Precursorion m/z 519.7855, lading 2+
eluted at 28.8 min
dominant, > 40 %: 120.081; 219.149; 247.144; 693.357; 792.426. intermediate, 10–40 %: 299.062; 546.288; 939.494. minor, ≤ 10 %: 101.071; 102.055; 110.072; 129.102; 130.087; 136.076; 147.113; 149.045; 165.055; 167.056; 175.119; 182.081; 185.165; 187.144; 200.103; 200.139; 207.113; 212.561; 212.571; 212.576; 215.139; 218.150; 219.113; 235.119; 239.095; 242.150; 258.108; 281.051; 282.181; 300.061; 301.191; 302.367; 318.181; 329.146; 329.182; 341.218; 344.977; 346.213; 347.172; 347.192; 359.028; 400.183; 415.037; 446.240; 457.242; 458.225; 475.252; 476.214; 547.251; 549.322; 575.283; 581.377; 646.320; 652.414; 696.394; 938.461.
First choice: VFVFAQEAK (0.99)
PTMs: none | Elemental formula: C50H75N11O13 | Calculated monoisotopic mass: 1037.5546 Da | Bonds covered: 8 of 8 | From protein: Protein translocase subunit SecE (secE, A0A129GB79) | Protein's organism: Legionella pneumophila | Stretches of unproven order: none
Peak assignments: {"147.113": "y1", "218.150": "y2", "347.192": "y3", "475.252": "y4", "546.288": "y5", "693.357": "y6", "792.426": "y7", "939.494": "y8", "247.144": "b2", "346.213": "b3", "129.102": "y1-H2O", "130.087": "y1-NH3", "200.139": "y2-H2O", "329.182": "y3-H2O", "457.242": "y4-H2O", "458.225": "y4-NH3", "219.149": "a2", "200.103": "internal AQ", "219.113": "internal FA", "258.108": "internal QE", "318.181": "internal VFA", "329.146": "internal AQE", "347.172": "internal FAQ", "400.183": "internal AQEA", "446.240": "internal VFAQ", "476.214": "internal FAQE", "101.071": "immonium Q", "102.055": "immonium E", "120.081": "immonium F"}

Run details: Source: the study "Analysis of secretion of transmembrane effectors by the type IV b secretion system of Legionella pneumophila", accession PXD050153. The material is from Legionella pneumophila. The study asks how transmembrane-domain effectors of Legionella pneumophila are secreted by the type IVb (Dot/Icm) secretion system. Bacterial crude membranes were separated on a sucrose density gradient into 12 fractions, and fractions were analysed by in-gel digestion and LC-MS/MS to profile effector localisation. Some inner membrane samples were urea-extracted before analysis. The peptides come from proteins digested with trypsin. Setup: Q Exactive, HCD.